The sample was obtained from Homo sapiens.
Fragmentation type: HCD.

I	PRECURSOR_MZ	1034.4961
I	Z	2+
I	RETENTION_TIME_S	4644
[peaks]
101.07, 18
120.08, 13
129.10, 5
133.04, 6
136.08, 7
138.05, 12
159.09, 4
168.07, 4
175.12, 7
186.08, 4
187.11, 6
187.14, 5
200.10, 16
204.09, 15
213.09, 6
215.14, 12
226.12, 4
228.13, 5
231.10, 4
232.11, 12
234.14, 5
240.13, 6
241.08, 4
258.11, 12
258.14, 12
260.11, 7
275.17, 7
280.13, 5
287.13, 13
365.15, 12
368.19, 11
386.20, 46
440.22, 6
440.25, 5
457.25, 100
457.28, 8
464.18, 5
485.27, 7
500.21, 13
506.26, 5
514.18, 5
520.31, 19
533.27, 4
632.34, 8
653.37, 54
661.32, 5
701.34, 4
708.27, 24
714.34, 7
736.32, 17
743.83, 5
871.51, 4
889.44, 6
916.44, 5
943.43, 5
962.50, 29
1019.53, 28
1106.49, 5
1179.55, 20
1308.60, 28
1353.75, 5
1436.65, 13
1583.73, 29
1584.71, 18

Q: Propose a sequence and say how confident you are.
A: VSAQVFQEC[Carbamidomethyl]GPPDPVPARN, 99%

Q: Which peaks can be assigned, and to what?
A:
mz,ion
457.25,y4
653.37,y6
962.50,y9
1019.53,y10
1179.55,y11
1308.60,y12
1436.65,y13
1583.73,y14
187.11,b2
258.14,b3
386.20,b4
485.27,b5
632.34,b6
889.44,b8
1106.49,b10
440.22,y4-NH3
240.13,b3-H2O
368.19,b4-H2O
457.28,a5
200.10,int(AQ)
213.09,int(PD)
228.13,int(QV)
258.11,int(QE)
287.13,int(SAQ)
506.26,int(PPDPV)
101.07,Q immonium
120.08,F immonium
133.04,C(cam) immonium

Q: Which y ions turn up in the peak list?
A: y4, y6, y9, y10, y11, y12, y13 and y14.

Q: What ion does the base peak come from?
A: m/z 457.25: y4, the last 4 residues (PARN), charge 1+.